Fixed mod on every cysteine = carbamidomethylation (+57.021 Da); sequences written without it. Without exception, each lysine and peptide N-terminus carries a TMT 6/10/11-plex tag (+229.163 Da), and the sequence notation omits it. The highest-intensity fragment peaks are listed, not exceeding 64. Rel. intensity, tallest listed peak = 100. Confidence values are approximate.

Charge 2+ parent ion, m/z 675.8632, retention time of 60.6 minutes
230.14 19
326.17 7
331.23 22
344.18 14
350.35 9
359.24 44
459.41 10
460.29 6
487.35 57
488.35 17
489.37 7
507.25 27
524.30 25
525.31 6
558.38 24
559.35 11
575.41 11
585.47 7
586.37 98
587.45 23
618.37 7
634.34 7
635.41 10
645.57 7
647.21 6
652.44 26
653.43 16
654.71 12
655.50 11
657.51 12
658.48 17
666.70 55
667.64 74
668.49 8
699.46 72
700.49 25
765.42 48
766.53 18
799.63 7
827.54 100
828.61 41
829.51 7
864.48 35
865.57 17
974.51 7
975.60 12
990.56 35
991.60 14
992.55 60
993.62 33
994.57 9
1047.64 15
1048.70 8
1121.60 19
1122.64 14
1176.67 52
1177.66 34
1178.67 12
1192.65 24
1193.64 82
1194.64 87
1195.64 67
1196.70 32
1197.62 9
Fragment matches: 524.30 y4, 652.44 y5 +Q, 765.42 y6 +I, 864.48 y7 +V, 992.55 y8 +Q, 359.24 b1 +E, 487.35 b2 +Q, 586.37 b3 +V, 699.46 b4 +I, 827.54 b5 +Q, 990.56 b6 +Y, 1047.64 b7 +G, 1176.67 b8 +E, 344.18 y3-NH3, 507.25 y4-NH3, 634.34 y5-H2O, 635.41 y5-NH3, 974.51 y8-H2O, 975.60 y8-NH3, 331.23 a1, 459.41 a2, 558.38 a3, 799.63 a5, 666.70 prec-H2O²⁺, 488.35 b2 iso1, 525.31 y4 iso1, 587.45 b3 iso1, 700.49 b4 iso1, 766.53 y6 iso1, 828.61 b5 iso1, 865.57 y7 iso1, 991.60 b6 iso1, 993.62 y8 iso1, 1048.70 b7 iso1, 1177.66 b8 iso1
Top hit: EQVIQYGER - confident
PTMs: only the fixed ones | Precursor error: -1.8 ppm | Share of listed intensity explained: 64% | Bonds covered: 8 of 8 | From protein: Protein translocase subunit SecA (secA, Q55357) | Position in protein: 779-787

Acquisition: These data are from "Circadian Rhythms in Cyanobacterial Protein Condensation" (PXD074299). The analysed material came from Synechococcus elongatus PCC 7942 = FACHB-805. Experimental condition: strain: PCC 7942; time: dawn; extract: insoluble pellet fraction. enzyme=trypsin. For these measurements the instrument was Orbitrap Fusion Lumos and fragmentation was done by CID. Fragment tolerance: 0.5 m/z.